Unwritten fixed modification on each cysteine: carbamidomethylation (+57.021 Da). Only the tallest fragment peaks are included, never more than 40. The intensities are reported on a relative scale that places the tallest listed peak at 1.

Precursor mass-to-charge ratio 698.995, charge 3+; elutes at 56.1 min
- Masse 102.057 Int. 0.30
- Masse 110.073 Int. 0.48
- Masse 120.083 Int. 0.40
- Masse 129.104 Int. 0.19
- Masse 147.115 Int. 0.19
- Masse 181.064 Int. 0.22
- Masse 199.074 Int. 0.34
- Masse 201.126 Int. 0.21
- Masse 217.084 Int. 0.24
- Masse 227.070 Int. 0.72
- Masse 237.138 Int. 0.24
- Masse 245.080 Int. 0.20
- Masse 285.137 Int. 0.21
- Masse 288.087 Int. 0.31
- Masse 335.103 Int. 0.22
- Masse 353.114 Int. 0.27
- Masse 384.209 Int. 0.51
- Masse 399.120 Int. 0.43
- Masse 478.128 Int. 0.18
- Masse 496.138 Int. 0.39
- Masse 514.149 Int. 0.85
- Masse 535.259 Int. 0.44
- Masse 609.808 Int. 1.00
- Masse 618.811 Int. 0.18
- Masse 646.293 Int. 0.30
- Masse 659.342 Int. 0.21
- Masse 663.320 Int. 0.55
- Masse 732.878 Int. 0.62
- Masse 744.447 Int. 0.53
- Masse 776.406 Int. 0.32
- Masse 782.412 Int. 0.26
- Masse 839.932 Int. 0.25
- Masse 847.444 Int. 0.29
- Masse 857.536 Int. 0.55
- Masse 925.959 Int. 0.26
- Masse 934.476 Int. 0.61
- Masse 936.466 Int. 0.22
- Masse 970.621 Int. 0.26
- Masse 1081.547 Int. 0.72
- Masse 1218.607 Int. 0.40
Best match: EDGDDVFVHFSAIQSD(-h2o)GFK
Chance of being right: 50%
Competing matches: EDGDDVFVHFSAIQS(-h2o)DGFK (35%)
The site of the modification is ambiguous.
Source protein: Cold-shock protein (cspC, A0A1D2KNC0) | Taxon: Brochothrix thermosphacta
Fragment matches (best match):
m/z 147.115: y1
m/z 535.259: y5
m/z 663.320: y6
m/z 776.406: y7
m/z 847.444: y8
m/z 934.476: y9
m/z 1081.547: y10
m/z 1218.607: y11
m/z 609.808: y11++
m/z 659.342: y12++
m/z 732.878: y13++
m/z 782.412: y14++
m/z 839.932: y15++
m/z 925.959: y17++
m/z 245.080: b2
m/z 129.104: y1-H2O
m/z 646.293: y6-NH3
m/z 227.070: b2-H2O
m/z 399.120: b4-H2O
m/z 514.149: b5-H2O
m/z 102.057: a1
m/z 217.084: a2
m/z 237.138: internal-VH
m/z 285.137: internal-HF
m/z 288.087: internal-DGD
m/z 384.209: internal-FVH
m/z 110.073: Imm-H
m/z 120.083: Imm-F

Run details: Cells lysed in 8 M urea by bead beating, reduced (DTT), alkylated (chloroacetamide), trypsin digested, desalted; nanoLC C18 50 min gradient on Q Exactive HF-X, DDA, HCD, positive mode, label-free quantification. Conditions of this sample: material: bacterial cells; medium: meat simulation medium; time: exponential growth phase. Peptides were produced with trypsin as the protease. Fragmentation by HCD; spectra measured on Q Exactive HF-X.